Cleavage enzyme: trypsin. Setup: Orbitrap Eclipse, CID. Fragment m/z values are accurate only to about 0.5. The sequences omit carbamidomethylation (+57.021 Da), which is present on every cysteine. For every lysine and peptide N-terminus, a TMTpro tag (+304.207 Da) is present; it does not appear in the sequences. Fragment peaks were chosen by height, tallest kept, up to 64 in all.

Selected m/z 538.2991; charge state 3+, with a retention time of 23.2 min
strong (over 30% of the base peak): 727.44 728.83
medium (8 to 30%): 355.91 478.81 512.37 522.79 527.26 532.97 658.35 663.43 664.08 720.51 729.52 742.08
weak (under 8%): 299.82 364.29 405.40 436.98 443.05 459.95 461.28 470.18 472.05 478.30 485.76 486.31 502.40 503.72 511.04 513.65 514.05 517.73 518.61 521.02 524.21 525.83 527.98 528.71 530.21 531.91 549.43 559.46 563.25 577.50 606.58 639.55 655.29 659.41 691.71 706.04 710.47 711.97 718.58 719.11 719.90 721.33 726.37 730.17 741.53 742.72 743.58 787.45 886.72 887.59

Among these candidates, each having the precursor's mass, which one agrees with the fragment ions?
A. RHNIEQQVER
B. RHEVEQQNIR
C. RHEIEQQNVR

Best fit: B

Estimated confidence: high, 99%
Identified fragments: 461.28: b1, 512.37: y4-H2O, 530.21: y4, 658.35: y5, 663.43: b8(2+), 727.44: b3, 787.45: y6